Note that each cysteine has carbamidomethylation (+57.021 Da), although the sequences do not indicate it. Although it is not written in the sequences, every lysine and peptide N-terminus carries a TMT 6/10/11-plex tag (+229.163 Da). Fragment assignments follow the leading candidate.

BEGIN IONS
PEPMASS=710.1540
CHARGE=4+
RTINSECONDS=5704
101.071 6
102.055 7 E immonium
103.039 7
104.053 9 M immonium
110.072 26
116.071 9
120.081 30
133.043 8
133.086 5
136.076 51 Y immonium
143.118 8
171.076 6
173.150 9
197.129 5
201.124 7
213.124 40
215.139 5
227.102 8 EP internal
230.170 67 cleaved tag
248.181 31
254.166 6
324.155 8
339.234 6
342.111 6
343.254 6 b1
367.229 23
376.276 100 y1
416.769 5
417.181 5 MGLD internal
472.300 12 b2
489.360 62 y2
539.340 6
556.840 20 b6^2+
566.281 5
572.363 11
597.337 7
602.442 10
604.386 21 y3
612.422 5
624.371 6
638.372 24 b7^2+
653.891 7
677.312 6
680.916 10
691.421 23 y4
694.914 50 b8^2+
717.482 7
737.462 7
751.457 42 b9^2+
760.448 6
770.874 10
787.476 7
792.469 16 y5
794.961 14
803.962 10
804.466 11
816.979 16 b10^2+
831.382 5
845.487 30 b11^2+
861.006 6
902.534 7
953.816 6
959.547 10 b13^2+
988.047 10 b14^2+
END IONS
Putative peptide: LEPGKEYLIMGLDGATSDLK
Estimated confidence: secure
Not ruled out: nothing close
Elemental formula: C119[13C]12H216N25[15N]3O38S; Theoretical neutral mass: 2836.5865 Da; Mass error: +0.2 ppm; Cleavages seen: 15 of 19; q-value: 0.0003; Neutral mass: 2836.587 Da

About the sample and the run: Source organism: Canis lupus familiaris. Recorded for this sample: material: cerebrospinal fluid; multiplexed groups: intervertebral disc herniation and healthy control, with pooled internal standard. The proteins underwent trypsin digestion. The spectra were recorded on Q Exactive Plus.